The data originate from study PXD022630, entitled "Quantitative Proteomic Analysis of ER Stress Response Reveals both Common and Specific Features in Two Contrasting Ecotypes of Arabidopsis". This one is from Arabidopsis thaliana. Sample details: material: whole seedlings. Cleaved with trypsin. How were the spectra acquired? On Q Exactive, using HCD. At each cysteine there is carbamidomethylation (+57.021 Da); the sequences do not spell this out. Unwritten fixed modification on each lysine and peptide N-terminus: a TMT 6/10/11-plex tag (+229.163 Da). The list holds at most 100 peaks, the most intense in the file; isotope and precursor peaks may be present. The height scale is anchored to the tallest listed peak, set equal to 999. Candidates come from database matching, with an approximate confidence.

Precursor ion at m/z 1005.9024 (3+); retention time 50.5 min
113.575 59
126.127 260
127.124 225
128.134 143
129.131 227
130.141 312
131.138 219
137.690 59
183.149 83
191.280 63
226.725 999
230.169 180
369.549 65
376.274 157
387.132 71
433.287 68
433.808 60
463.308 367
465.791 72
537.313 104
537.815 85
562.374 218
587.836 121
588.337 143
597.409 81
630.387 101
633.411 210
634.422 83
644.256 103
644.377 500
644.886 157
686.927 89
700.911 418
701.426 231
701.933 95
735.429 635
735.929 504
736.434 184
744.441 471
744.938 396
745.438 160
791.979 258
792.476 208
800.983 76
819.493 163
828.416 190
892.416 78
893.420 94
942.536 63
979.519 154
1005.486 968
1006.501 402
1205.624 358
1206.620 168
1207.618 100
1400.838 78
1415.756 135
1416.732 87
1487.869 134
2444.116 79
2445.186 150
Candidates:
1. LDKEETLLSLPLPECWAVSK [99%]
Calculated monoisotopic mass: 3014.6971 Da | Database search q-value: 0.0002 | Observed mass: 3014.685 Da | Order not shown by the fragments: L1-E5, P11-L12, P13-E14
Interpreted peaks: 126.127 reporter, 127.124 reporter, 128.134 reporter, 129.131 reporter, 130.141 reporter, 131.138 reporter, 230.169 intact tag, 376.274 y1, 387.132 int. PEC, 463.308 y2, 537.313 b5^2, 537.815 b5^2+i, 562.374 y3, 587.836 b6^2, 588.337 b6^2+i, 633.411 y4, 634.422 y4+i, 644.256 int. PECWA, 644.377 b7^2, 644.886 b7^2+i, 700.911 b8^2, 735.429 b9-H2O^2, 735.929 b9-H2O^2+i, 736.434 b9-H2O^2+2i, 744.441 b9^2, 744.938 b9^2+i, 745.438 b9^2+2i, 791.979 b10-H2O^2, 792.476 b10-H2O^2+i, 800.983 b10^2, 819.493 y5, 979.519 y6, 1205.624 y8, 1206.620 y8+i, 1207.618 y8+2i, 1400.838 b8, 1415.756 y10, 1487.869 b9